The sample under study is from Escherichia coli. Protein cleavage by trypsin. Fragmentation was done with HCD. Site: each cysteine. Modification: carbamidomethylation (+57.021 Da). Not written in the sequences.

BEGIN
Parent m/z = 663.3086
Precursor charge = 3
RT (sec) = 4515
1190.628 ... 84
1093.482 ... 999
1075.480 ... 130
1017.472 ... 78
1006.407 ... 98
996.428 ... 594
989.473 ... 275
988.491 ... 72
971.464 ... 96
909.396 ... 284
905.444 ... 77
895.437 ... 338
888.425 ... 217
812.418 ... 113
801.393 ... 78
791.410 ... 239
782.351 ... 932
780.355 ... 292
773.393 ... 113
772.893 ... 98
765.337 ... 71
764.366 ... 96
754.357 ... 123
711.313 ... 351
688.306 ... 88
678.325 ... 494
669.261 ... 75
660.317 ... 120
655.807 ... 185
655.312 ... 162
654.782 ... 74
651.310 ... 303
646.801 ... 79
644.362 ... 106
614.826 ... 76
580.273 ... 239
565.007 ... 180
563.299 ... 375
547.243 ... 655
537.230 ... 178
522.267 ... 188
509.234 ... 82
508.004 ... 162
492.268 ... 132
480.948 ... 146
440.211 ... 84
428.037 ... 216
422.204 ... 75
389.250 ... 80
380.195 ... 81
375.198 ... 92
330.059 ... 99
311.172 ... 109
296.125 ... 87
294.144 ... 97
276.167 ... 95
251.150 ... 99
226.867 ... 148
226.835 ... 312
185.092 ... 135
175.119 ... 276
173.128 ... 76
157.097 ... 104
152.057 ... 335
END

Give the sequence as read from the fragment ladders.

The precursor ion (m/z 663.3086, charge 3+) has a neutral mass of 1986.904 Da.

y series | from C-terminus | start H2O + H+ (19.018):
y1 175.119: +156.101 = R
y3 375.198: +200.079 = maybe A + E; order not shown
y4 522.267: +147.069 = F
y5 651.310: +129.043 = E
y6 780.355: +129.045 = E
y7 909.396: +129.041 = E
y8 996.428: +87.032 = S
y9 1093.482: +97.054 = P
Whole peptide (MH+) minus the last y ion: 894.43 = a gap of unknown composition

We read the b series from the N-terminus, starting from a proton (1.007):
b2 251.150: +250.143 = maybe H + L/I; order not shown
b3 380.195: +129.045 = E
b4 509.234: +129.039 = E
b5 580.273: +71.039 = A
b6 711.313: +131.040 = M
b7 782.351: +71.038 = A
b8 895.437: +113.086 = L/I

These singly charged ions give only part of the sequence: [250.143]EEAMALPSEEEF[200.079]R. L = Leu or Ile.

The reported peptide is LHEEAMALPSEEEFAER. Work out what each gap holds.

250.143 = LH (calculated 250.143)
200.079 = AE (calculated 200.080)
Total: 1986.899 Da calculated, 1986.904 Da from the precursor.

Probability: 99%
Fragment ions: 1093.482: y9, 782.351: b7, 547.243: y9++, 996.428: y8, 711.313: b6, 895.437: b8, 651.310: y5, 780.355: y6, 909.396: y7, 175.119: y1, 580.273: b5, 522.267: y4, 185.092: internal-PS, 1075.480: y9-H2O, 754.357: a7, 157.097: internal-PS-CO, 251.150: b2, 375.198: y3, 509.234: b4, 380.195: b3